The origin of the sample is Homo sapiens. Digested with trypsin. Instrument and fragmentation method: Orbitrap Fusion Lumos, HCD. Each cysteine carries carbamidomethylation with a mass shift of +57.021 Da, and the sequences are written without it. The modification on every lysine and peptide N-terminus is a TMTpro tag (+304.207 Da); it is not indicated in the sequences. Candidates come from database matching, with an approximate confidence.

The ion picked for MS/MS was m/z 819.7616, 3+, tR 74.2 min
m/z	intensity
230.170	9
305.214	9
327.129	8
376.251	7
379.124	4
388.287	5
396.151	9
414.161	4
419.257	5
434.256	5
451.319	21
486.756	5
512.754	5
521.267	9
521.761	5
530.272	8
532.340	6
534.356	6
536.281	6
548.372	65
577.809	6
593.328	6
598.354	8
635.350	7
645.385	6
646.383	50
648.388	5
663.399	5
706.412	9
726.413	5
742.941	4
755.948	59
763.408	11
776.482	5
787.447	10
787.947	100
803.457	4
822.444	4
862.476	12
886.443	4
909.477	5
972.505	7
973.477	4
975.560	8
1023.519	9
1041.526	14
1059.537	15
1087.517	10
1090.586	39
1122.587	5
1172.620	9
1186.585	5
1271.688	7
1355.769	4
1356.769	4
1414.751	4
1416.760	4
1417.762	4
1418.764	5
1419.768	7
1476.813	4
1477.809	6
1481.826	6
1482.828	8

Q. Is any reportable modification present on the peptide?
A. Yes - oxidation on M15.

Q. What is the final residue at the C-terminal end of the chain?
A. Lysine, written K.

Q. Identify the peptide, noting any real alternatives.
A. NLNPNDSIVVNSCQM[Oxidation]K
ID confidence: 99%
Close rivals: none found

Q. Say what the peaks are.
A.
mz,ion
305.214,tag ion
327.129,PND internal
414.161,PNDS internal
419.257,b1
451.319,y1
532.340,b2
534.356,y2-CH4SO
598.354,y2
646.383,b3
726.413,y3
822.444,y4-CH4SO
886.443,y4
909.477,y5-CH4SO
972.505,b6
973.477,y5
1023.519,y6-CH4SO
1041.526,b7-H2O
1059.537,b7
1087.517,y6
1122.587,y7-CH4SO
1172.620,b8
1186.585,y7
1271.688,b9

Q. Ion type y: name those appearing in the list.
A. y1, y2, y3, y4, y5, y6 and y7.

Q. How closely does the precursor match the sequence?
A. With a calculated m/z of 819.7622, the error comes to -0.8 ppm.